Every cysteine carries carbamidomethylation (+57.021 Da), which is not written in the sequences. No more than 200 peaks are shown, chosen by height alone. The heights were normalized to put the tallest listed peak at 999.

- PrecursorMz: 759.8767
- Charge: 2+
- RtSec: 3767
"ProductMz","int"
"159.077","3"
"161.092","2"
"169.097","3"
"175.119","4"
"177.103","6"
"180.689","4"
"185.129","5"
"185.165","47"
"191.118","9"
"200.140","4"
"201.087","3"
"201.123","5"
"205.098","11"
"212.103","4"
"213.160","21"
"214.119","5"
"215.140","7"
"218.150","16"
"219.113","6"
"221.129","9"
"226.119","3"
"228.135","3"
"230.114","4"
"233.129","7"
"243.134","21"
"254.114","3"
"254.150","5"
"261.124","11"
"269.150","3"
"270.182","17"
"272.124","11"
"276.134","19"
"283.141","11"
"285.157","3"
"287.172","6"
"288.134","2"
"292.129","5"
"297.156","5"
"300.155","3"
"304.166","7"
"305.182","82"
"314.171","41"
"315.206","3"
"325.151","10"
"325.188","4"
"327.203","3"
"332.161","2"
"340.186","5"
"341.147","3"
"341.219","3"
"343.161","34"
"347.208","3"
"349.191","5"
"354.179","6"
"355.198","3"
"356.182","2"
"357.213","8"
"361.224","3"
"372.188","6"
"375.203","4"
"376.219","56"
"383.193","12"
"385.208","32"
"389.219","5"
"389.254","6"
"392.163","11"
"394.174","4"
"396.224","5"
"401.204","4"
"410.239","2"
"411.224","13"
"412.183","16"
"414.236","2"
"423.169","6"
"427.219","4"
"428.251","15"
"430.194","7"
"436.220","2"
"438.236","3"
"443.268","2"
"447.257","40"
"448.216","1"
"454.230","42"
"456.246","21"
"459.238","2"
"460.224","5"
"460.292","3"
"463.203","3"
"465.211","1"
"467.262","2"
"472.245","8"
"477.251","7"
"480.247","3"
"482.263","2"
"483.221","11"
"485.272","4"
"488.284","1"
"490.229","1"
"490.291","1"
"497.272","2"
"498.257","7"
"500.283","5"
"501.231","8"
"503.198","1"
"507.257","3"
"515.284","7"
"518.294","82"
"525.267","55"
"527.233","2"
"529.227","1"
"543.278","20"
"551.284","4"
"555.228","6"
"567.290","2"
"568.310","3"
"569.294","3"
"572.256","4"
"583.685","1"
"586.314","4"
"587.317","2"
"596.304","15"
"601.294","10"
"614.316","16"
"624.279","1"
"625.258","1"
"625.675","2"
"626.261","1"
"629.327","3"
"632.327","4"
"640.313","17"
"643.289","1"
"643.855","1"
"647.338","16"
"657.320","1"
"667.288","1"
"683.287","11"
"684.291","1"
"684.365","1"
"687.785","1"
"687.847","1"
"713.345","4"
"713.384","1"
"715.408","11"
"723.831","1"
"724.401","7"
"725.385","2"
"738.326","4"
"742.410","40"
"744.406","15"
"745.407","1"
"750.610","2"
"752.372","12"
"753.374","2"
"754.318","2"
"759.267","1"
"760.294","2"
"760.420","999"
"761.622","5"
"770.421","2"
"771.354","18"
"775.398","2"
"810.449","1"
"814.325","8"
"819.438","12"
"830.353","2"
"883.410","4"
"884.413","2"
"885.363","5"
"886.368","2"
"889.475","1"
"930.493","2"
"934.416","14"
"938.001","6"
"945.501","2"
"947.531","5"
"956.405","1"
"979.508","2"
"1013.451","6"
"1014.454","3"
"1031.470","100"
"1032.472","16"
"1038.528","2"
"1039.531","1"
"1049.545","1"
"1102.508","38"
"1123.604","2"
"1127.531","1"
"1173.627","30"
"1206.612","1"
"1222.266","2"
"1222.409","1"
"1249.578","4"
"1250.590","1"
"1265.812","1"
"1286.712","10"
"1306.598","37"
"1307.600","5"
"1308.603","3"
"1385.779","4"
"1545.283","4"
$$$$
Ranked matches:
- LVGFAPYMYQMAK	0.99
Matched intensity: 17%; Cleavages seen: 10 of 12
Ion assignments: 185.17 -> a2 | 200.14 -> y2-H2O | 201.12 -> y2-NH3 | 213.16 -> b2 | 218.15 -> y2 | 270.18 -> b3 | 276.13 -> int GFA | 304.17 -> int VGF | 332.16 -> y3-NH3 | 349.19 -> y3 | 375.20 -> int VGFA | 392.16 -> int PYM | 423.17 -> int MYQ | 459.24 -> y4-H2O | 460.22 -> y4-NH3 | 460.29 -> a5 | 463.20 -> int APYM | 477.25 -> y4 | 488.28 -> b5 | 555.23 -> int PYMY | 640.31 -> y5 | 683.29 -> int PYMYQ | 684.29 -> int PYMYQ iso1 | 771.35 -> y6 | 814.33 -> int PYMYQM | 934.42 -> y7 | 1031.47 -> y8 | 1032.47 -> y8 iso1 | 1102.51 -> y9 | 1249.58 -> y10 | 1250.59 -> y10 iso1 | 1306.60 -> y11 | 1307.60 -> y11 iso1 | 1308.60 -> y11 iso2

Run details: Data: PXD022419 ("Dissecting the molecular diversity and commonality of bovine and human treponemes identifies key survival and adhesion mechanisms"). Comparative genomics of bovine digital dermatitis treponemes, human treponemes and a bovine gastrointestinal treponeme, supported by shotgun proteomics of the sequenced strains grown in routine culture. Proteomes were used to confirm expression of genes unique to bovine strains, such as the phosphate utilisation cluster and the mannuronic acid sugar pathway. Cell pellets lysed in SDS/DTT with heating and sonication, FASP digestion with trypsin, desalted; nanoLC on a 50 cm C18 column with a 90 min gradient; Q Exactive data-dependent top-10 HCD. Sample details: organism: Treponema phagedenis; material: cell pellet. The digest was prepared with trypsin. Data were collected on Q Exactive.